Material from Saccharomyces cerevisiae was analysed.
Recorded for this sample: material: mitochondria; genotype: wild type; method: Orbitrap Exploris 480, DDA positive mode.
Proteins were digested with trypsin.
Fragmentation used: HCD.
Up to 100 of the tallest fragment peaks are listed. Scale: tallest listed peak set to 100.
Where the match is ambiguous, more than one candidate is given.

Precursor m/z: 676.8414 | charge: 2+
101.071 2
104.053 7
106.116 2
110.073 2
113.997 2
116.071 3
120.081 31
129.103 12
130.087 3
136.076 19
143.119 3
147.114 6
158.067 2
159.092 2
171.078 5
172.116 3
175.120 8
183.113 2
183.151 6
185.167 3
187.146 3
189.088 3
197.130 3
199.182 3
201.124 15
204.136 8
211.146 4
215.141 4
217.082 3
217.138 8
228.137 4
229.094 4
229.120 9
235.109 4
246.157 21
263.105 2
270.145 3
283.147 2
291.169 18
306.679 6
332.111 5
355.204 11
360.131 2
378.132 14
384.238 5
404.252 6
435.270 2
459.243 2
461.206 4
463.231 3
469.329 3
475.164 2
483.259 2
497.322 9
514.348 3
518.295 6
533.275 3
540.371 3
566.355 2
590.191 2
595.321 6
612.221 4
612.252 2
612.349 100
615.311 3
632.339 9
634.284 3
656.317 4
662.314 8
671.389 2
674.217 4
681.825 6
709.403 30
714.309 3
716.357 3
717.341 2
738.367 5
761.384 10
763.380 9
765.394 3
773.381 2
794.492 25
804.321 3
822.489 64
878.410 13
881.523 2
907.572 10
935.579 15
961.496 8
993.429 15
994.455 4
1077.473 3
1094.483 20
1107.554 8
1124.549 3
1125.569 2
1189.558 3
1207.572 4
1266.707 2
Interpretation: DLYSLVEATN[+0.9840]AR
Confidence: 0.80
What each peak is:
* 175.120 = y1
* 246.157 = y2
* 533.275 = y5
* 662.314 = y6
* 761.384 = y7
* 961.496 = y9
* 1124.549 = y10
* 229.120 = b2
* 1107.554 = y10-NH3
* 461.206 = b4-H2O
* 201.124 = a2
* 136.076 = Imm-Y